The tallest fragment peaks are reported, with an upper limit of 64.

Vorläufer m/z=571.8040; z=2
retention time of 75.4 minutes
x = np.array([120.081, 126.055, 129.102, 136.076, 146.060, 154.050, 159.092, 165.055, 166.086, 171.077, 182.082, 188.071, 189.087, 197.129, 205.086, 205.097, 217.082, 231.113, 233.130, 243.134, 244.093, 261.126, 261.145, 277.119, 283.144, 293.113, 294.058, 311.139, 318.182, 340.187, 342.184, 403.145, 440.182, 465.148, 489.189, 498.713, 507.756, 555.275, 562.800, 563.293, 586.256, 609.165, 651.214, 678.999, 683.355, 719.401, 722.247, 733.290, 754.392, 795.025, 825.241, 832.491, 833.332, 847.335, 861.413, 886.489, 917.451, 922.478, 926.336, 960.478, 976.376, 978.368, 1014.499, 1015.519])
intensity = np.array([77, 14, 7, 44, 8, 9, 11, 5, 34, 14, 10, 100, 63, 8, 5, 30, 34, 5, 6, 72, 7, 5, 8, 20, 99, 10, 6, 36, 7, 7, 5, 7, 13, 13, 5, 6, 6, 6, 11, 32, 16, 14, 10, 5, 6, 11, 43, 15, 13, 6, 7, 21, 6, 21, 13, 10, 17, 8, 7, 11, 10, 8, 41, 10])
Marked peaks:
166.086	y(1)
683.355	y(5)
342.184	y(5)^2+
754.392	y(6)
917.451	y(7)
1014.499	y(8)
507.756	y(8)^2+
861.413	b(7)-NH3
960.478	b(8)-NH3
562.800	prec-H2O^2+
563.293	prec-NH3^2+
120.081	immonium F
136.076	immonium Y
Possible sequences:
- KPYAFDRVF (99%)
Mods: none; Monoisotopic mass: 1141.5920 Da; Precursor error: +1.2 ppm; Explained intensity: 26%; Bonds covered: 5 of 8; Observed mass: 1141.593 Da; Residues whose order the peaks leave open: F5-V8
Further peaks fit a co-eluting peptide: MPLEDM[Oxidation]NEF [z=2] - b(5) 586.256, b(6) 733.290, b(7) 847.335, b(8) 976.376

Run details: organism=Homo sapiens. The sample: material: primary tumor tissue (sigmoid colon); clinical group: colon adenocarcinoma; extract: HLA class I peptides (W6/32 immunoprecipitation). No digest: the peptides were measured without adding a protease. Spectra from Orbitrap Ascend.